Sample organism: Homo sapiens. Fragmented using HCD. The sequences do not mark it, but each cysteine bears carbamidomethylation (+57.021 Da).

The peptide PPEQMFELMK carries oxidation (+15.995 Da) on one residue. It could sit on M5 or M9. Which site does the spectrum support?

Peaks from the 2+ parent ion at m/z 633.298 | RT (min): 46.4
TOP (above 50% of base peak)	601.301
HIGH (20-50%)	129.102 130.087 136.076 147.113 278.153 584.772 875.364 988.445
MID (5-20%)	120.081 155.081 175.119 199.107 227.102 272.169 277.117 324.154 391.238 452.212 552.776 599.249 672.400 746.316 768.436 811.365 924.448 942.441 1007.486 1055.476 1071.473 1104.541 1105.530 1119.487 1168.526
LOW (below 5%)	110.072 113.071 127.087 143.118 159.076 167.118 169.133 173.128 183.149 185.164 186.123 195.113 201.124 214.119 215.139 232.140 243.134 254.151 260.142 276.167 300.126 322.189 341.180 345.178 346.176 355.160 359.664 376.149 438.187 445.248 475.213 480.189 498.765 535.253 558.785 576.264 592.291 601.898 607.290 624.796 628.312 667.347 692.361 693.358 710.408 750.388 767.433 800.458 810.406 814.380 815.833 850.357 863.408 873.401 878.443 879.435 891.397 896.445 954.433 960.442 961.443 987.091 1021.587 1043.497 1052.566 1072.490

The signal assigned to y2 at 278.153, b7 at 875.364 and b8 at 988.445 is compatible with M5 and not with M9. So it is M5: PPEQM(ox)FELMK.

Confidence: confident, 99%
Peak annotations:
mz,ion
147.11,y1
278.15,y2
391.24,y3
667.35,y5
814.38,y6
942.44,y7
1071.47,y8
1168.53,y9
584.77,y9(2+)
195.11,b2
324.15,b3
452.21,b4
599.25,b5
746.32,b6
875.36,b7
988.45,b8
1119.49,b9
129.10,y1-H2O
130.09,y1-NH3
260.14,y2-H2O
750.39,y6-CH4SO
878.44,y7-CH4SO
1007.49,y8-CH4SO
1104.54,y9-CH4SO
552.78,y9-CH4SO(2+)
576.26,y9-NH3(2+)
535.25,b5-CH4SO
811.37,b7-CH4SO
924.45,b8-CH4SO
167.12,a2
960.44,a8
601.30,precursor-CH4SO(2+)
199.11,int. PE-CO
215.14,int. EL-CO
227.10,int. PE
243.13,int. EL
277.12,int. FE
355.16,int. PEQ
120.08,immonium F
961.44,a8 13C